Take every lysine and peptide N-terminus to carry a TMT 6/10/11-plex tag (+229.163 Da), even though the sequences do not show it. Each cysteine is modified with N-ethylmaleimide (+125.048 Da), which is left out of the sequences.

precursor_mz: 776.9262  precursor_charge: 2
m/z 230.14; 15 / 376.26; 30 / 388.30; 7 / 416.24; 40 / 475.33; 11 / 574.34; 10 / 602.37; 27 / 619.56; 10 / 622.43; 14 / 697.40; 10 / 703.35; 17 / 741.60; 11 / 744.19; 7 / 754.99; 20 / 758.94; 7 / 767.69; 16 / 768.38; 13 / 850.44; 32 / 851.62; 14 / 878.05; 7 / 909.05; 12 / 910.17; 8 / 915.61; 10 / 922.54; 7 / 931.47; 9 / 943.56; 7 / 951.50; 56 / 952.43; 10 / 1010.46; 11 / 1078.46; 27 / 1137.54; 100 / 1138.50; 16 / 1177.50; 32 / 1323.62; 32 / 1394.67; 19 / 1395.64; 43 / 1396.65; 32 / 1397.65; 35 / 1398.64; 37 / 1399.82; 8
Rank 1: WWTCFVK
Chance of being right: 0.99
Mods: only the fixed ones
Chemical formula: C71[13C]8H111N13[15N]2O15S
Calculated mass: 1551.8314 Da
Error: +4.2 ppm
Share of listed intensity explained: 57%
Peak annotations:
m/z 230.14; 15 = n/a / 376.26; 30 = y1 / 388.30; 7 = a1 / 416.24; 40 = b1 / 475.33; 11 = y2 / 574.34; 10 = a2 / 602.37; 27 = b2 / 619.56; 10 = n/a / 622.43; 14 = y3 / 697.40; 10 = n/a / 703.35; 17 = b3 / 741.60; 11 = n/a / 744.19; 7 = n/a / 754.99; 20 = n/a / 758.94; 7 = n/a / 767.69; 16 = precursor-18^2 / 768.38; 13 = n/a / 850.44; 32 = y4 / 851.62; 14 = y4 M+1 / 878.05; 7 = n/a / 909.05; 12 = n/a / 910.17; 8 = n/a / 915.61; 10 = n/a / 922.54; 7 = n/a / 931.47; 9 = b4 / 943.56; 7 = n/a / 951.50; 56 = y5 / 952.43; 10 = y5 M+1 / 1010.46; 11 = n/a / 1078.46; 27 = b5 / 1137.54; 100 = y6 / 1138.50; 16 = y6 M+1 / 1177.50; 32 = b6 / 1323.62; 32 = n/a / 1394.67; 19 = n/a / 1395.64; 43 = n/a / 1396.65; 32 = n/a / 1397.65; 35 = n/a / 1398.64; 37 = n/a / 1399.82; 8 = n/a

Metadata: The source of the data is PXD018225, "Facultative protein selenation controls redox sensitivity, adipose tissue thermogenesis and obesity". Organism of origin: Mus musculus. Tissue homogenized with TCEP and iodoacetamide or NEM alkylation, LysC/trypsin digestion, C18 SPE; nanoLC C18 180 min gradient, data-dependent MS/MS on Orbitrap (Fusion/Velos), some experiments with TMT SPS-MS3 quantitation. Proteins were digested with trypsin. Peptides were fragmented with CID and the spectra were recorded on LTQ Orbitrap Velos. Expect fragment mass errors of up to 0.5 m/z.